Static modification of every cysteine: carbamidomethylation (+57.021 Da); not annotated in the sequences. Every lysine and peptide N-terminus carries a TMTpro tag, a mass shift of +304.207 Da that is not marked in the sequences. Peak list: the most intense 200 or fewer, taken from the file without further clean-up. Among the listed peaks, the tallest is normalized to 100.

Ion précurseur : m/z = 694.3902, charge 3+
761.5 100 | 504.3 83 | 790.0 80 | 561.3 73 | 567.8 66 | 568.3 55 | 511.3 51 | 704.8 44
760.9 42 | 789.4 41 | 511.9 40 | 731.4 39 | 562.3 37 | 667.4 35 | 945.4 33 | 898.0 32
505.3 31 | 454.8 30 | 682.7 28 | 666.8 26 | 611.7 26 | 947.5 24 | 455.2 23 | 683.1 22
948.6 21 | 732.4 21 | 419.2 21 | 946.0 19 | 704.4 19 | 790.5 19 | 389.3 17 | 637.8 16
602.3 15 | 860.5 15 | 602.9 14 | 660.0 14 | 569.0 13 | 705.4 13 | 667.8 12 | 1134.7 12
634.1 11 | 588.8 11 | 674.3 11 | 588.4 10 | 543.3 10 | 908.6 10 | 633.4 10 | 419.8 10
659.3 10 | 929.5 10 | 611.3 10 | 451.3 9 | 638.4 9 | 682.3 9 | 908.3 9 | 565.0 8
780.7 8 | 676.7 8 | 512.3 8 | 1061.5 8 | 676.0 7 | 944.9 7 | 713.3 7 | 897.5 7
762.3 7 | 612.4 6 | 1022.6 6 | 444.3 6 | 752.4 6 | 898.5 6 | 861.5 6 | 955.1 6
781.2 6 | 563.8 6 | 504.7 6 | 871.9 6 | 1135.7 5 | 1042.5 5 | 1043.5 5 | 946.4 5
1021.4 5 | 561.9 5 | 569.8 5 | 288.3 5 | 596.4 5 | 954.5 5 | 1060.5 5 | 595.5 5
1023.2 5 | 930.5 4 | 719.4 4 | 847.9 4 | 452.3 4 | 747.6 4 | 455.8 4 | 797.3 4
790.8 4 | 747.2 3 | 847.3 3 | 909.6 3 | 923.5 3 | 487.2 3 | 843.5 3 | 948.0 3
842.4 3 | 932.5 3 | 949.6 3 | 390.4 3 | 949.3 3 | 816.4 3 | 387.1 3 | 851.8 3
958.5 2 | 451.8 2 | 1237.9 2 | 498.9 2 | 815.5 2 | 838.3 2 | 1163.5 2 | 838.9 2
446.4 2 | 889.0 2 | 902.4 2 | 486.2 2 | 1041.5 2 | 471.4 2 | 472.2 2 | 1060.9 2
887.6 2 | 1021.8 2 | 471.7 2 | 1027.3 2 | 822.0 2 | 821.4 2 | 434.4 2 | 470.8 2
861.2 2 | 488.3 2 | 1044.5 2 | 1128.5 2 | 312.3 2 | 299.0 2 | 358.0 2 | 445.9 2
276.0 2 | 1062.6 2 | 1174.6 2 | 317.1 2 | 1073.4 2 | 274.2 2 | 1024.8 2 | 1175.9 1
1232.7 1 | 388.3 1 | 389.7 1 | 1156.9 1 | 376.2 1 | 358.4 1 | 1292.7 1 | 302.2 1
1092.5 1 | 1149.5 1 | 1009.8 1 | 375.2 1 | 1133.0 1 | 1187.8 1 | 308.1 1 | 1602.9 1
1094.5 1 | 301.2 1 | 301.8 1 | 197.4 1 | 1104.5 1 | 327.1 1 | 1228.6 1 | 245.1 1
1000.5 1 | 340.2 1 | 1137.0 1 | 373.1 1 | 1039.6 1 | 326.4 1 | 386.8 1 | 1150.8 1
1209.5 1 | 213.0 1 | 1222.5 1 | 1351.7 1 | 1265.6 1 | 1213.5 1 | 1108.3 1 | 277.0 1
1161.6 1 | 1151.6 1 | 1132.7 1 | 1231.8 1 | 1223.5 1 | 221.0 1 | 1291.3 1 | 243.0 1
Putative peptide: SAVAFGALLSEGIGDTIR [99%]
Chemical formula: C86[13C]7H154N22[15N]2O29
Calculated mass: 2080.1489 Da
Error: -0.1 ppm
Share of listed intensity explained: 41%
Backbone bonds with an ion: 12 of 17
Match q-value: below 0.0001
Protein: 4-hydroxy-3-methylbut-2-en-1-yl diphosphate synthase (flavodoxin) (ispG, A0A291QKR2)
Protein's organism: Streptomyces formicae
Neutral mass: 2080.149 Da
Residues the ladder does not order: S1-A4, F5-G6, I17-R18
Assigned peaks: 288.3 [y2], 389.3 [y3], 504.3 [y4], 561.3 [y5], 674.3 [y6], 731.4 [y7], 860.5 [y8], 947.5 [y9], 1060.5 [y10], 633.4 [b4], 419.2 [b6++], 908.6 [b7], 454.8 [b7++], 511.3 [b8++], 1134.7 [b9], 567.8 [b9++], 611.7 [b10++], 676.0 [b11++], 704.8 [b12++], 789.4 [b14++], 898.0 [b16++], 487.2 [y4-NH3], 543.3 [y5-H2O], 842.4 [y8-H2O], 843.5 [y8-NH3], 929.5 [y9-H2O], 1042.5 [y10-H2O], 602.3 [b10-H2O++], 666.8 [b11-H2O++], 760.9 [b13++ or y15++], 732.4 [y7 isotope], 909.6 [b7 isotope], 930.5 [y9-H2O isotope], 1135.7 [b9 isotope]

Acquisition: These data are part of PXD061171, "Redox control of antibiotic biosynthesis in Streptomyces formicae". The specimen is from Streptomyces formicae. Conditions of this sample: material: whole-cell biomass; medium: SFM agar; time: 5 days growth. Proteolysis was carried out with trypsin. Data were collected with CID fragmentation on Orbitrap Eclipse. Fragment masses are of low resolution, good to about 0.5 m/z.